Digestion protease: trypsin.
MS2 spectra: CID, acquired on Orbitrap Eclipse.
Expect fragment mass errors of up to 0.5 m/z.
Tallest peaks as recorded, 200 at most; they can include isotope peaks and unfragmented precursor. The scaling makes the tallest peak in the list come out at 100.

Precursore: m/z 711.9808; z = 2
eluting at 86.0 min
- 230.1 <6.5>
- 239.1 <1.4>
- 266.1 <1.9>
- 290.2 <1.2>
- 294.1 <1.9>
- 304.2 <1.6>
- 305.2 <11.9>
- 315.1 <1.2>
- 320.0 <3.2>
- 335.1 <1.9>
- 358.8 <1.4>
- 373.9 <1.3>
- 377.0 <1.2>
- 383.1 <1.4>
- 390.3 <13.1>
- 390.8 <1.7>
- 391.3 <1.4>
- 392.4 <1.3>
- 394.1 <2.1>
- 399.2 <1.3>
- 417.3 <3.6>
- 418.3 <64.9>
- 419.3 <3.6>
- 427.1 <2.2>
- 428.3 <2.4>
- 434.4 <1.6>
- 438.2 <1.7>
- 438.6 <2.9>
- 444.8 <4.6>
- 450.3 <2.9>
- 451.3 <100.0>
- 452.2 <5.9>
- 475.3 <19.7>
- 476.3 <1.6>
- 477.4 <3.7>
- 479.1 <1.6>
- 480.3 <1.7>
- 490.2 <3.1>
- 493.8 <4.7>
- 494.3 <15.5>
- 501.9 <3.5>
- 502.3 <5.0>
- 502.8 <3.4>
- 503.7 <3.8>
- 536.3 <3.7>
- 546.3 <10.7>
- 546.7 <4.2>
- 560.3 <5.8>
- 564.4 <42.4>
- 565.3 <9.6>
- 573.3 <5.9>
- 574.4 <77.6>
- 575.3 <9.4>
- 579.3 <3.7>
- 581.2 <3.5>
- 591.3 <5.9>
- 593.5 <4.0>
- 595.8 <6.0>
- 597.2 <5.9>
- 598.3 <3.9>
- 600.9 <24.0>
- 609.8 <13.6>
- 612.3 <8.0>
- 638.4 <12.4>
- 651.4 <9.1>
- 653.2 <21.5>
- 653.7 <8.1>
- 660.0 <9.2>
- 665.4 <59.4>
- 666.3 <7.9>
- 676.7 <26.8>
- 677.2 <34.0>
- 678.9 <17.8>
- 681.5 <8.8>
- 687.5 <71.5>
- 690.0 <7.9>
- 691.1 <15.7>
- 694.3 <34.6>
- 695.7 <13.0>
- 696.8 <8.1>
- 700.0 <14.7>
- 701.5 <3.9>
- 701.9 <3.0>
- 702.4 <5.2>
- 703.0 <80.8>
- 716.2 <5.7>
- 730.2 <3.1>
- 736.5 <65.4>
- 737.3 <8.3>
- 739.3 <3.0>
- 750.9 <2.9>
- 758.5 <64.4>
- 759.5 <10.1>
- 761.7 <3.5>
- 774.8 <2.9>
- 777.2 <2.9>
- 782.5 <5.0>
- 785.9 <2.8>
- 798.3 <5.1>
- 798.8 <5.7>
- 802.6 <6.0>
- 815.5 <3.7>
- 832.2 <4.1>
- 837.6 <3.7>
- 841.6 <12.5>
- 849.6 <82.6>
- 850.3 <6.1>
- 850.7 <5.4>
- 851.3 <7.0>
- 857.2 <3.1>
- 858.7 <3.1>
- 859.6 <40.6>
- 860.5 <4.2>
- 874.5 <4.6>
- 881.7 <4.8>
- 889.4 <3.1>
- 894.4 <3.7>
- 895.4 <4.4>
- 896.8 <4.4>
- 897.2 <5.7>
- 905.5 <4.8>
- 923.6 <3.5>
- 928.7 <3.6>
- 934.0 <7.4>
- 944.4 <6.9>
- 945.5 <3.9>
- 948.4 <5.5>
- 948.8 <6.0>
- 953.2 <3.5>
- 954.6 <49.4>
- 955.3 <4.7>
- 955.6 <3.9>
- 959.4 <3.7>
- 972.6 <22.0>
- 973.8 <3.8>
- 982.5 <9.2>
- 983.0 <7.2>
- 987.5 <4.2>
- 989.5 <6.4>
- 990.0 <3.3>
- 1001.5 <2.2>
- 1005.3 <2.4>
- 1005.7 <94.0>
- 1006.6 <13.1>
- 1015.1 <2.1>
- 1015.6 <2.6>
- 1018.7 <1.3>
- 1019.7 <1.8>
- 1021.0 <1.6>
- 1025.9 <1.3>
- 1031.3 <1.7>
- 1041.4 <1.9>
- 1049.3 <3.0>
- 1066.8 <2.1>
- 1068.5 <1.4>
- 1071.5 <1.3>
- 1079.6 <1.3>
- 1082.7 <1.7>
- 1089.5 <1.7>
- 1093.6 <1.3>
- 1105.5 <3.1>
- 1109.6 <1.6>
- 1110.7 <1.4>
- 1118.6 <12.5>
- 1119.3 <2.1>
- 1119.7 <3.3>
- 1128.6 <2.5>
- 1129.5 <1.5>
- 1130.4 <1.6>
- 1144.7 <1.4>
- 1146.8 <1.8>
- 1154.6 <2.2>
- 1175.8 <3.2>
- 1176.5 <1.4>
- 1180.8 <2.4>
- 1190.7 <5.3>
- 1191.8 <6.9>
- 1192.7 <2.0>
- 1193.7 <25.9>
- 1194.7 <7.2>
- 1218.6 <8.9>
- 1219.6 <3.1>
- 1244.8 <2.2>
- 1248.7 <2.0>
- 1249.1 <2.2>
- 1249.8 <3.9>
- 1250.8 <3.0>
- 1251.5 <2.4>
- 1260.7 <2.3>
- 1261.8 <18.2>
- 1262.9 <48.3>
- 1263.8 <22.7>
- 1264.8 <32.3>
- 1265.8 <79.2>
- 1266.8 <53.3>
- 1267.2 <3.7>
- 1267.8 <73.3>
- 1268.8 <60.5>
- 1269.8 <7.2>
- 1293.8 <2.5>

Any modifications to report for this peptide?
Affirmative: a TMTpro tag on the N-terminus and a TMTpro tag on K8.

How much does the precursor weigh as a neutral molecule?
The m/z less the proton mass (1.00728), all multiplied by 2, is 1421.947 Da.

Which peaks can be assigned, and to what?
- y1, 451.3
- y7, 1005.7
- y5, 849.6
- prec-H2O²⁺, 703.0
- b3, 574.4
- b4, 687.5
- y4, 736.5
- b1, 418.3
- b5, 758.5
- y3, 665.4
- b7-H2O, 954.6
- y2, 564.4
- b6, 859.6
- b7, 972.6
- b2, 475.3
- y7-H2O²⁺, 494.3
- y7 M+1, 1006.6
- a1, 390.3
- b6-H2O, 841.6
- a3 or y2-H2O, 546.3
- b5 M+1, 759.5
- y2 M+1, 565.3
- b3 M+1, 575.3
- y4 M+1, 737.3
- y3 M+1, 666.3
- y1 M+1, 452.2
- b6 M+1, 860.5
- b7 M+1, 973.8
- b1 M+1, 419.3
- b2 M+1, 476.3

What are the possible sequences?
  (+304.21)-LGVLATIK(+304.21) (99%)

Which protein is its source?
Pyridoxine 5'-phosphate oxidase (KY5_6820, A0A291QJU4), residues 17 to 24.

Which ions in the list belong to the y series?
y1, y2, y3, y4, y5 and y7.

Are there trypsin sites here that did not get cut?
Missed cleavages: none.